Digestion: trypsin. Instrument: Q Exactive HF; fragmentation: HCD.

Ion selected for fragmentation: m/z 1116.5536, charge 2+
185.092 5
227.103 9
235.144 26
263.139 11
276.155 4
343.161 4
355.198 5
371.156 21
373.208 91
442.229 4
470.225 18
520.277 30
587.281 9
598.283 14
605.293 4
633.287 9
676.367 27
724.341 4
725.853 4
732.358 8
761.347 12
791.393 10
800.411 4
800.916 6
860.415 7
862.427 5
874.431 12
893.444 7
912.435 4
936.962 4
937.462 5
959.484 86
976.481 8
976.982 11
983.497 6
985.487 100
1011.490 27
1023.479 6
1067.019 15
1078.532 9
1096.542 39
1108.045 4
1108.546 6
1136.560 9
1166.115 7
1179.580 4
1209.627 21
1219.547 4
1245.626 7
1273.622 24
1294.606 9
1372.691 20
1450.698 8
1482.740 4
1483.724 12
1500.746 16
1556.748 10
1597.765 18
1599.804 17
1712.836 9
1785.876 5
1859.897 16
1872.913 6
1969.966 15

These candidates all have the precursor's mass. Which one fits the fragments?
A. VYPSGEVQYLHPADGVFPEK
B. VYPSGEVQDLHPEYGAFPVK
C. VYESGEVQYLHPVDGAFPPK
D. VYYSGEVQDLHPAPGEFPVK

A, sequence VYPSGEVQYLHPADGVFPEK.

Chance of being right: 0.99
Fragment assignments:
  276.155 y2
  373.208 y3
  520.277 y4
  676.367 y6
  791.393 y7
  862.427 y8
  959.484 y9
  1096.542 y10
  1209.627 y11
  1372.691 y12
  1500.746 y13
  1599.804 y14
  800.411 y14++
  1785.876 y16
  893.444 y16++
  1872.913 y17
  936.962 y17++
  1969.966 y18
  985.487 y18++
  1067.019 y19++
  263.139 b2
  633.287 b6
  732.358 b7
  860.415 b8
  1023.479 b9
  1136.560 b10
  1273.622 b11
  1556.748 b14
  1712.836 b16
  1859.897 b17
  355.198 y3-H2O
  1078.532 y10-H2O
  1482.740 y13-H2O
  1483.724 y13-NH3
  976.481 y18-H2O++
  976.982 y18-NH3++
  235.144 a2
  605.293 a6
  1245.626 a11
  1108.045 prec-NH3++
  185.092 int(PS)
  227.103 int(PE)
  343.161 int(ADGV)
  371.156 int(PSGE)
  470.225 int(PSGEV)
  587.281 int(PADGVF)
  598.283 int(PSGEVQ)
  800.916 y14++ iso1
  937.462 y17++ iso1
  1108.546 prec-NH3++ iso1